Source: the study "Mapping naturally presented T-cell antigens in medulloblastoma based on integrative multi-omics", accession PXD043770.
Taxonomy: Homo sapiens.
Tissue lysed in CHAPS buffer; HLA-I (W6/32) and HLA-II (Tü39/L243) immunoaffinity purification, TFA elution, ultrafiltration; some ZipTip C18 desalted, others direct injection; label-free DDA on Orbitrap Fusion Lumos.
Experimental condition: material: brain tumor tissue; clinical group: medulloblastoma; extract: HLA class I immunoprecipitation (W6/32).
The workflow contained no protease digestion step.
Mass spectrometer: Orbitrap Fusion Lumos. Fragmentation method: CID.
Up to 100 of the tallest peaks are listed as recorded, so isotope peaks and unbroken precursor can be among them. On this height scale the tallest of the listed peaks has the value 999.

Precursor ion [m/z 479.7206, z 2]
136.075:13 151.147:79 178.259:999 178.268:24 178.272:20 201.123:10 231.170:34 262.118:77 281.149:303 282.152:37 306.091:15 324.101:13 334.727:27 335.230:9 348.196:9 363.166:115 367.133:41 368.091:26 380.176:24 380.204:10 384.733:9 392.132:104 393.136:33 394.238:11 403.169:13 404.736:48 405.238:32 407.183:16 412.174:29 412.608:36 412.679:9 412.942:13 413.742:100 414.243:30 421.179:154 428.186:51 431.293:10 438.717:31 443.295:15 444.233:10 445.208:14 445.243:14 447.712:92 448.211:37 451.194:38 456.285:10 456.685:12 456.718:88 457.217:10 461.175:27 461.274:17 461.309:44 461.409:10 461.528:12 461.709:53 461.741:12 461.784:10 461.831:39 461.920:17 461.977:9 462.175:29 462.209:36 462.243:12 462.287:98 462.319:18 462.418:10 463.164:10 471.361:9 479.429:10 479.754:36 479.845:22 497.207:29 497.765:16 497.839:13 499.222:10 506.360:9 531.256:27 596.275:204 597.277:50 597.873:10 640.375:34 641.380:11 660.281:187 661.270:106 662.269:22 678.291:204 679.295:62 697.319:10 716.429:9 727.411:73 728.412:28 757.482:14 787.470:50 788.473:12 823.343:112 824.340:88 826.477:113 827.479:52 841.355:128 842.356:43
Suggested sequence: FNTPAM(+15.99)YV
Reliability: near certain
Modifications: oxidation on M6 | Mass error: +0.0 ppm | Bonds covered: 6 of 7 | Observed mass: 957.427 Da | Order taken from the database: F1-N2
Assigned peaks: immonium Y at 136.075 | b2 at 262.118 | y2 at 281.149 | y2 13C at 282.152 | b3 at 363.166 | y3 at 428.186 | y4 at 499.222 | b5 at 531.256 | y5 at 596.275 | y5 13C at 597.277 | b6-H2O at 660.281 | b6-NH3 at 661.270 | b6-NH3 13C at 662.269 | b6 at 678.291 | b6 13C at 679.295 | y6 at 697.319 | b7-H2O at 823.343 | b7-H2O 13C at 824.340 | b7 at 841.355 | b7 13C at 842.356